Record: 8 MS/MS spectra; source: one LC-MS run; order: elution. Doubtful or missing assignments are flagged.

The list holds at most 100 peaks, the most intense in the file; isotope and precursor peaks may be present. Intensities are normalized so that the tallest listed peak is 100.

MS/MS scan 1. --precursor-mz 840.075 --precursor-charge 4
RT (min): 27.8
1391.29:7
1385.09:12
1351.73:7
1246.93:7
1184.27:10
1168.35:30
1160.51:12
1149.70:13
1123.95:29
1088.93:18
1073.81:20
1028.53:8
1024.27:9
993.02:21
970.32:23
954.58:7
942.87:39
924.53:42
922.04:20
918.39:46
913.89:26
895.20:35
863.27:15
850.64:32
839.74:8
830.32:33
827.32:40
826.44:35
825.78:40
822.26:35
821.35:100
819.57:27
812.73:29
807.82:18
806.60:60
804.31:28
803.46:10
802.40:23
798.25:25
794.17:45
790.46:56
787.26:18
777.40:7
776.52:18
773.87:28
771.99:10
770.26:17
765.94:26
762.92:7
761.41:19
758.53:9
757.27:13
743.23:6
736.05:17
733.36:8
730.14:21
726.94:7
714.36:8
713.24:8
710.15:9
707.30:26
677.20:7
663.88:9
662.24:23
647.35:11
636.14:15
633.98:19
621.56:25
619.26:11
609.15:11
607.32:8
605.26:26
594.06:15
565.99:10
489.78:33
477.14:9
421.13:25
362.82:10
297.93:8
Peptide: not identified

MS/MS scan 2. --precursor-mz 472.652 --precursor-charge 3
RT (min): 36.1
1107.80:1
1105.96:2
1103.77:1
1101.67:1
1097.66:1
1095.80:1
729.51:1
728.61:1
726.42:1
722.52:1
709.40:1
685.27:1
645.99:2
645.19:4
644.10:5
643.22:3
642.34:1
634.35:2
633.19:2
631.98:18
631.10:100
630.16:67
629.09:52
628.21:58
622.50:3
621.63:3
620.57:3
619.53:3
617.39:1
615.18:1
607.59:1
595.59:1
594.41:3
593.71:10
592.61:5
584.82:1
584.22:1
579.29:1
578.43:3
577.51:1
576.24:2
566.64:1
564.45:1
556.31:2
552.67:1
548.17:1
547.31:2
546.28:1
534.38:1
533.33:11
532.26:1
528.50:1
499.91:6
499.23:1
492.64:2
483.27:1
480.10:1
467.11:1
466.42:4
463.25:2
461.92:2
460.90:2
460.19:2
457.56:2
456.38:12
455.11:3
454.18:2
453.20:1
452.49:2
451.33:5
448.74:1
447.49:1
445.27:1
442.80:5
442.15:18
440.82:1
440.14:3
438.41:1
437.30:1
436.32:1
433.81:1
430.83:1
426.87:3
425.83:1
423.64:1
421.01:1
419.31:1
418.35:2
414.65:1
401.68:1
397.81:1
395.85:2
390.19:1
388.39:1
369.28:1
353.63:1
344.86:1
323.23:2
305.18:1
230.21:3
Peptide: unknown

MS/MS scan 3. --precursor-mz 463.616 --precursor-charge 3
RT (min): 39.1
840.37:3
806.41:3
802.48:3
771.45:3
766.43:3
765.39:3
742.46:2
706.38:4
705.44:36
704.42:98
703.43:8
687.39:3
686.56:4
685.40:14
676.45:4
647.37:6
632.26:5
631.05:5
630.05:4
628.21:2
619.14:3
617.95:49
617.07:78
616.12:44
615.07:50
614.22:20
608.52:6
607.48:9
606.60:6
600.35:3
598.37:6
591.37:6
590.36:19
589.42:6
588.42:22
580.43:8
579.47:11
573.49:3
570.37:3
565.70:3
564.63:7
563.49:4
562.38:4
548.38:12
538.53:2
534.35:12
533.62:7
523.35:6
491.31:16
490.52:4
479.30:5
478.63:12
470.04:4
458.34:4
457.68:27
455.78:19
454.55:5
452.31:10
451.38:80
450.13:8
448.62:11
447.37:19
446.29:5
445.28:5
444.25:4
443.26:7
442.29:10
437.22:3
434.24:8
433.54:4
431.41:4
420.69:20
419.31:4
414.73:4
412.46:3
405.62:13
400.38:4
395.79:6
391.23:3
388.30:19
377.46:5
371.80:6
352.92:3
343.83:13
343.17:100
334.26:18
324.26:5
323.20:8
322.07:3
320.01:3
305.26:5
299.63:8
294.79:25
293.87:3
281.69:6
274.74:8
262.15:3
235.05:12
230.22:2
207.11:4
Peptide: unassigned

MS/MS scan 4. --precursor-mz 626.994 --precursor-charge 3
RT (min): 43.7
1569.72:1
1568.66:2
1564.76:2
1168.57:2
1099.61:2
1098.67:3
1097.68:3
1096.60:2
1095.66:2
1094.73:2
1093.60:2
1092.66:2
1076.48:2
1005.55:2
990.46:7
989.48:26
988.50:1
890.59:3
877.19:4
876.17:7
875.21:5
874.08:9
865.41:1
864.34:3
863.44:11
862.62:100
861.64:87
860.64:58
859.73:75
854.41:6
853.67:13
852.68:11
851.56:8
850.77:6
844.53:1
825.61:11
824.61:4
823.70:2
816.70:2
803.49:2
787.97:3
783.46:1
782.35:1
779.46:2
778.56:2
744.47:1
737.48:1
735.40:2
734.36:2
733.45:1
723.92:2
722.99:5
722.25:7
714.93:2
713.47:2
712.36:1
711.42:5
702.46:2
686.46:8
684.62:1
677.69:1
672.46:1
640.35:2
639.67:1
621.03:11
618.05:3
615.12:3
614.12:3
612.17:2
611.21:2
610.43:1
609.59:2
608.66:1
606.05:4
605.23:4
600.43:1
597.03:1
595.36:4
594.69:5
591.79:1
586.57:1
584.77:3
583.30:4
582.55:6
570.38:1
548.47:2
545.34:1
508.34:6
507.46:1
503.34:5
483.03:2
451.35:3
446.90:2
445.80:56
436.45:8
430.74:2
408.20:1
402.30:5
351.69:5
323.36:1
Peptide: unassigned

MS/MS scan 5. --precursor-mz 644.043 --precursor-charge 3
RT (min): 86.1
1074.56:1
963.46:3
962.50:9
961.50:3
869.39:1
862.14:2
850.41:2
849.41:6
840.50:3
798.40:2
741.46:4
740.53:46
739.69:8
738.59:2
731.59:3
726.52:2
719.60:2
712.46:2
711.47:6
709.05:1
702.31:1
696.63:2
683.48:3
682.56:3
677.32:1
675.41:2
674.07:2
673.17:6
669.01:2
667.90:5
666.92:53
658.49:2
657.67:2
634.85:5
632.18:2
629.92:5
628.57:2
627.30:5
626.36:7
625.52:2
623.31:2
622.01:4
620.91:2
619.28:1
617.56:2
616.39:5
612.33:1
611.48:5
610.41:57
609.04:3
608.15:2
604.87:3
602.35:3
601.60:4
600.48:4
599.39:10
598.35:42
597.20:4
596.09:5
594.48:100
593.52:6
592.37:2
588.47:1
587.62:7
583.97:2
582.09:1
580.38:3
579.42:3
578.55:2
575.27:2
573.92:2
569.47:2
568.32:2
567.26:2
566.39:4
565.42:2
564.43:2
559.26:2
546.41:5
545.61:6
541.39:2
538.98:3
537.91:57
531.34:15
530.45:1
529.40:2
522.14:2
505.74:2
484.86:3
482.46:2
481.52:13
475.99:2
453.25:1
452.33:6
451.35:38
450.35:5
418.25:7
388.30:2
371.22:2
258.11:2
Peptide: not identified

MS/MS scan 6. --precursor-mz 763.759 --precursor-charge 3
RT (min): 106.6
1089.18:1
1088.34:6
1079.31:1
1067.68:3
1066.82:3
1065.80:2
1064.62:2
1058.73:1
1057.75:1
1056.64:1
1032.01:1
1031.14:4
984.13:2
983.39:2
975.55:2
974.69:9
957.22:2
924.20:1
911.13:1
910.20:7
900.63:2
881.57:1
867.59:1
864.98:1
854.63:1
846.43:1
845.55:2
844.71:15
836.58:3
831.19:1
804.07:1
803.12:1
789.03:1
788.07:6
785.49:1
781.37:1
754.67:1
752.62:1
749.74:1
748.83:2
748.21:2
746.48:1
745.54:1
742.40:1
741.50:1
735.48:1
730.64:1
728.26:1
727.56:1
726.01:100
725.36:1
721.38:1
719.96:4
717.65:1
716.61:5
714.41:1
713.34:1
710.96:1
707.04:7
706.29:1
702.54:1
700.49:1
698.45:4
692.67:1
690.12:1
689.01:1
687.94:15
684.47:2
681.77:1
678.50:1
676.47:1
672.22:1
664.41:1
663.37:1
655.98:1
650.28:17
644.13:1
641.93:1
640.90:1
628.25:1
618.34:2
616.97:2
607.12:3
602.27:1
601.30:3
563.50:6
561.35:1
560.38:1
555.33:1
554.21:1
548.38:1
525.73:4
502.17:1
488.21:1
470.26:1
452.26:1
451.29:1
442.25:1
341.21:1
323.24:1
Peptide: [TMTpro]-IALTSSELLYIYGALDSR
Assignment confidence: fair
Annotation: y6-NH3 = 601.30; y6-NH3 iso1 = 602.27; y12 2+ = 707.04; b12 2+ = 836.58; y15 2+ = 844.71; b14 2+ = 900.63

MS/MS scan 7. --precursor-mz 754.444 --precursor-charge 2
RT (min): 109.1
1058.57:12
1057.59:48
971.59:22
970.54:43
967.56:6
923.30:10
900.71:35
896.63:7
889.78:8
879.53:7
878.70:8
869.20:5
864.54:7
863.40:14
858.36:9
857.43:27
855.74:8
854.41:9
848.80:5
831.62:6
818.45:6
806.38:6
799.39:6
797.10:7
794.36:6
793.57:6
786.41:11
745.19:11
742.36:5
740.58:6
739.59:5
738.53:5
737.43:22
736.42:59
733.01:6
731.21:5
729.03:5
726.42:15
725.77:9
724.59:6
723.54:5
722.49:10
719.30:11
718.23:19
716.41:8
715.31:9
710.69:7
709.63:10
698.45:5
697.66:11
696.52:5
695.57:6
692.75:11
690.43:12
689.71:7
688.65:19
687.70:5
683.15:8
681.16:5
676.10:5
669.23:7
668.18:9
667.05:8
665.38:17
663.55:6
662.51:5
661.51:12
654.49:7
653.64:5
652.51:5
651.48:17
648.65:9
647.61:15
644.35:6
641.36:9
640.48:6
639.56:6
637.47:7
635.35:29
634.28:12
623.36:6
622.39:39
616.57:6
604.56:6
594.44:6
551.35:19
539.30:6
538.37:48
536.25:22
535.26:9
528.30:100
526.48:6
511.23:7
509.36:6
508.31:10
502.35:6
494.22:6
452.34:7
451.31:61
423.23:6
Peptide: none found

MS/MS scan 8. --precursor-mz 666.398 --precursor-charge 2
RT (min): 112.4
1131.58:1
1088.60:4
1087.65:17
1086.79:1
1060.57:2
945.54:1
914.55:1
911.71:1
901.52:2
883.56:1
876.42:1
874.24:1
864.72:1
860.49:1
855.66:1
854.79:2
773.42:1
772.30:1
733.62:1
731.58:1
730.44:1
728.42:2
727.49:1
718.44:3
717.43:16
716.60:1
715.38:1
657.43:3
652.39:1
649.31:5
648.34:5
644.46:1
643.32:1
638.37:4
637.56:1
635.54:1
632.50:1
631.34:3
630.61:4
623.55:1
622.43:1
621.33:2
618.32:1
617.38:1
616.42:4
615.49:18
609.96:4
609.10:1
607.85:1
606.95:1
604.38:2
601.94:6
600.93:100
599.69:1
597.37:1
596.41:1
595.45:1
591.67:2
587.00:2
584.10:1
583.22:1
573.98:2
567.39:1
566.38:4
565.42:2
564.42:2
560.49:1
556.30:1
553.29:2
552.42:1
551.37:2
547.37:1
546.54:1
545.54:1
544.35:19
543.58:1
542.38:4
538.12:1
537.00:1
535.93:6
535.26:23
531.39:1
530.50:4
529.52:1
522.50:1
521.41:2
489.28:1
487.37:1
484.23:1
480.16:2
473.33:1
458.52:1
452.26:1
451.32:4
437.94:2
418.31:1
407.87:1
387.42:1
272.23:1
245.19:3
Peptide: none found

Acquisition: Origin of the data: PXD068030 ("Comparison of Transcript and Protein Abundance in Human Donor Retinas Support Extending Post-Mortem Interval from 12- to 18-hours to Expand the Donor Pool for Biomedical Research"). Taxonomy: Homo sapiens. Sample conditions: material: retina (macular punch inferior to fovea); mixed in multiplex: post-mortem interval 12 h and 18 h, 7 donors; fraction: high pH fraction 31% acetonitrile. The proteins underwent trypsin digestion. MS instrument: Orbitrap Eclipse | fragmentation: CID. Fragments were measured at unit resolution, so match them within 0.5 m/z.